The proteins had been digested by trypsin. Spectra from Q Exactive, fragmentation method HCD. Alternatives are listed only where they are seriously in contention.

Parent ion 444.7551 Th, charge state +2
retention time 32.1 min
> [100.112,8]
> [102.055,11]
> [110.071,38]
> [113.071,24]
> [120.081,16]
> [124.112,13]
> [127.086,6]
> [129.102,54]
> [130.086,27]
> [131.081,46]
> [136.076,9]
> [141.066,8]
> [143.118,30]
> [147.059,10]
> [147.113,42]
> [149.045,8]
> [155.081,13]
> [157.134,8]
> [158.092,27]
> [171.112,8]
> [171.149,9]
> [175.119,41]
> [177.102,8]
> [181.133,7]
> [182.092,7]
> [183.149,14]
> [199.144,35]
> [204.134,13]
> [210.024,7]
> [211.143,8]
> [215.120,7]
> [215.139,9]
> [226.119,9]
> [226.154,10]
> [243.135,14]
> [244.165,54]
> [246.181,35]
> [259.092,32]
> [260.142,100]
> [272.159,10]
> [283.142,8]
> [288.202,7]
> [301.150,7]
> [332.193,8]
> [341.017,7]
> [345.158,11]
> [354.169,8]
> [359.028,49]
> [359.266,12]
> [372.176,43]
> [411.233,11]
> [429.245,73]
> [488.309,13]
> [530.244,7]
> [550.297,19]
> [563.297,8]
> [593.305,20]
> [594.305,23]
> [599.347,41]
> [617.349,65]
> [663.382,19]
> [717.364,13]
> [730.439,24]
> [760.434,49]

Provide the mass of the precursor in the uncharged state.
It is 887.496 Da, since (m/z − 1.00728) × 2 gives that value.

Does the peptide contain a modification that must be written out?
Modified: yes (carbamidomethylation on the N-terminus).

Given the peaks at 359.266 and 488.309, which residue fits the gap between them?
The step is 129.043; glutamate (E) has residue mass 129.043 and matches it.

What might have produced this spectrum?
(cam)-TLEEIVK (fairly high)

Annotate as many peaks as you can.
{"imm. E": 102.055, "y1-H2O": 129.102, "y1-NH3": 130.086, "a1": 131.081, "y1": 147.113, "a2": 244.165, "y2": 246.181, "b2": 272.159, "y3": 359.266, "LEE internal": 372.176, "y4": 488.309, "b4": 530.244, "y5-H2O": 599.347, "y5": 617.349, "y6": 730.439}

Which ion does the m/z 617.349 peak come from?
That peak, m/z 617.349, is y5: the last 5 residues (EEIVK), charge 1+.

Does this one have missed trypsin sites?
No missed sites.

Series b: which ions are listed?
b2 and b4.